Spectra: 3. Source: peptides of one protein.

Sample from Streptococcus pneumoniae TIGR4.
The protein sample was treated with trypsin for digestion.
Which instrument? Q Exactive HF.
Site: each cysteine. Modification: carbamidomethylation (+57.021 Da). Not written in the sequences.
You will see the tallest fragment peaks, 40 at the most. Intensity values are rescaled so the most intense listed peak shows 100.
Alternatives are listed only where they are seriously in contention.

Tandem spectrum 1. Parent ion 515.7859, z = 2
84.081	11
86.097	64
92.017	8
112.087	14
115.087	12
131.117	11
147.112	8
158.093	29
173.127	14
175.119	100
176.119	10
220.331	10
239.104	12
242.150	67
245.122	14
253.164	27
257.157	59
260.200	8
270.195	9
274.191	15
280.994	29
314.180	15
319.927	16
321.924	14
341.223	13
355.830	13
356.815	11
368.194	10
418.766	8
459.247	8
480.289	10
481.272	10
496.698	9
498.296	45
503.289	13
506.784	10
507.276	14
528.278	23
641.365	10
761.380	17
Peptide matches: {"IREEIQSR": 0.98}
Fragment annotation: 175.119 [y1 +R] | 503.289 [y4 +IQS] | 761.380 [y6 +EE] | 459.247 [y7(2+) +R] | 270.195 [b2 +IR] | 528.278 [b4 +EE] | 641.365 [b5 +I] | 158.093 [y1-NH3] | 245.122 [y2-NH3] | 253.164 [b2-NH3] | 506.784 [parent-H2O(2+)] | 507.276 [parent-NH3(2+)] | 242.150 [internal-IQ] | 86.097 [Imm-L/I] | 112.087 [Imm-R-NH3]

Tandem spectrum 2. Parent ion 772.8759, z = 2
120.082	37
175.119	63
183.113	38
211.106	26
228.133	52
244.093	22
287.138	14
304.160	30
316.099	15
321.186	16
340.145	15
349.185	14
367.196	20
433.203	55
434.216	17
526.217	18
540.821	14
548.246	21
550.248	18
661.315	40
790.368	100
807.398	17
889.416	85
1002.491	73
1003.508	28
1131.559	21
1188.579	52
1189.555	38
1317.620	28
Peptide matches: {"LNEGELVELDEER": 0.99}
Fragment annotation: 175.119 [y1 +R] | 304.160 [y2 +E] | 433.203 [y3 +E] | 661.315 [y5 +LD] | 790.368 [y6 +E] | 889.416 [y7 +V] | 1002.491 [y8 +L] | 1131.559 [y9 +E] | 1188.579 [y10 +G] | 1317.620 [y11 +E] | 228.133 [b2 +LN] | 287.138 [y2-NH3] | 211.106 [b2-NH3] | 340.145 [b3-NH3] | 526.217 [b5-NH3] | 244.093 [internal-NE]

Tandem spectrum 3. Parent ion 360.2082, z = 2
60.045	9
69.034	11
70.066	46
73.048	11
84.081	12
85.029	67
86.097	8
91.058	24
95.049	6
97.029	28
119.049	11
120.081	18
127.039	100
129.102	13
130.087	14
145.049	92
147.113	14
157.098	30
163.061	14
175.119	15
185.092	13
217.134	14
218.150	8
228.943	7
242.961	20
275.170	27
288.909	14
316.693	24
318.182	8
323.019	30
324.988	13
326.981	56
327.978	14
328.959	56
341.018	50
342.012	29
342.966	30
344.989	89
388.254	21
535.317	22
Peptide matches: {"SPFLGAK": 0.99}
Fragment annotation: 147.113 [y1 +K] | 218.150 [y2 +A] | 275.170 [y3 +G] | 388.254 [y4 +L] | 535.317 [y5 +F] | 316.693 [y6(2+) +P] | 185.092 [b2 +SP] | 129.102 [y1-H2O] | 130.087 [y1-NH3] | 60.045 [a1] | 157.098 [a2] | 318.182 [internal-FLG] | 70.066 [Imm-P] | 84.081 [Imm-K-NH3] | 86.097 [Imm-L/I] | 120.081 [Imm-F]

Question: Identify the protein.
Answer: Band 7 domain-containing protein (SP_2132, A0A0H2US28).

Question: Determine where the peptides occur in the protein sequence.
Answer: SPFLGAK (113-119), IREEIQSR (231-238), LNEGELVELDEER (295-307).

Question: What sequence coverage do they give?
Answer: Covered residues: 28/335 (8%).